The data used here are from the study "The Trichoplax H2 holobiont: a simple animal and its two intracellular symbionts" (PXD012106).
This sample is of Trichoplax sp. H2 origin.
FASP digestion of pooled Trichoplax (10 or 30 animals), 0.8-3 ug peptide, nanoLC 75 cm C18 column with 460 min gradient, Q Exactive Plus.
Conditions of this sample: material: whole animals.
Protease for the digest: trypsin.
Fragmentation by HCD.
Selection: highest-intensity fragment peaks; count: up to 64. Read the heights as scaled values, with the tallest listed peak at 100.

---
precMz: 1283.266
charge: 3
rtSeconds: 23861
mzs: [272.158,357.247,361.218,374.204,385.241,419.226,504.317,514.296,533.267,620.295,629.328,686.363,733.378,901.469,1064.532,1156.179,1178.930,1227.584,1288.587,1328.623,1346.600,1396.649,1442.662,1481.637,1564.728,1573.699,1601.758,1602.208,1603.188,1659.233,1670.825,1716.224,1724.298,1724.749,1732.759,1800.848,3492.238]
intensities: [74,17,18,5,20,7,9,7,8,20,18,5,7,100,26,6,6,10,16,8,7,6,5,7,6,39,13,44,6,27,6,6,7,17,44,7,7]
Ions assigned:
361.218  y3 +VSR
533.267  y5 +GD
620.295  y6 +S
733.378  y7 +L
901.469  y9 +PA
1064.532  y10 +Y
1227.584  y11 +Y
1328.623  y12 +T
1442.662  y13 +N
1800.848  y16 +MNL
272.158  b3 +TGL
385.241  b4 +I
514.296  b5-H2O
629.328  b6-NH3
357.247  a4
Rank 1: TGLIFNGPSGDVDTGASTGHYMNLNTYYPALSGDVSR
Match confidence: 90%
Modified residues: none
Molecular formula: C167H251N45O58S
Calculated mass: 3846.7795 Da
Explained intensity: 54%
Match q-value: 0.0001
Source protein: MAM domain-containing protein (TRIADDRAFT_64188, B3S5U0)